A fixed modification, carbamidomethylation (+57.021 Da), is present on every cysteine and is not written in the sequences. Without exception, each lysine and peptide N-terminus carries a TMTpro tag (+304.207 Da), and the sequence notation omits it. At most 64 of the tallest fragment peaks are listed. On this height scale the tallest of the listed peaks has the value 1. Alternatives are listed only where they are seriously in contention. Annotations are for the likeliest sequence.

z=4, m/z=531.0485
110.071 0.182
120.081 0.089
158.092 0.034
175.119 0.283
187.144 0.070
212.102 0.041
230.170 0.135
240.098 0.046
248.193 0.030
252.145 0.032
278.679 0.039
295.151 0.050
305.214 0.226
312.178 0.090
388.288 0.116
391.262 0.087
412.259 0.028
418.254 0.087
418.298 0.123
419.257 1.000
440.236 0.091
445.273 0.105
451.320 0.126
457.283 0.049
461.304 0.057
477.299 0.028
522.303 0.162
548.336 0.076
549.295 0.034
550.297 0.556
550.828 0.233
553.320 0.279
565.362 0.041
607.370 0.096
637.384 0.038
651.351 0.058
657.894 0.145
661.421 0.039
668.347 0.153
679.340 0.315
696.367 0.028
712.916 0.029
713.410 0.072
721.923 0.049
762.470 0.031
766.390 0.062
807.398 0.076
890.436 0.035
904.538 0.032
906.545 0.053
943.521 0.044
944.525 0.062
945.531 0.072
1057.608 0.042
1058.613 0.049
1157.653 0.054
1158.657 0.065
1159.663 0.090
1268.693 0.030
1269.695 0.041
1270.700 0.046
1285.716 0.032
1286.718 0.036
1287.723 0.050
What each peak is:
175.119  y1
312.178  y2
440.236  y3
553.320  y4
668.347  y5
550.828  y6²⁺
607.370  y7²⁺
657.894  y8²⁺
721.923  y9²⁺
419.257  b1
550.297  b2
679.340  b3
807.398  b4
158.092  y1-NH3
295.151  y2-NH3
712.916  y9-H2O²⁺
713.410  y9-NH3²⁺
890.436  b5-H2O
391.262  a1
522.303  a2
651.351  a3
548.336  KD internal
661.421  IKD internal
762.470  TIKD internal
110.071  imm H
305.214  intact tag
Suggested sequence: NMEQTIKDLQHR
Assignment confidence: confident, 99%
Not ruled out: none
Mods: only the fixed ones; Elemental formula: C78[13C]14H155N23[15N]4O27S; Monoisotopic mass: 2120.1658 Da; Cleavages seen: 11 of 11; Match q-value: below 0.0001; Neutral mass: 2120.165 Da

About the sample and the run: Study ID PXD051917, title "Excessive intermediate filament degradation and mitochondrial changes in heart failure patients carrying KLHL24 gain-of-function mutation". Species of origin: Homo sapiens. The peptides result from digestion with trypsin. Instrument and fragmentation method: Orbitrap Exploris 480, HCD.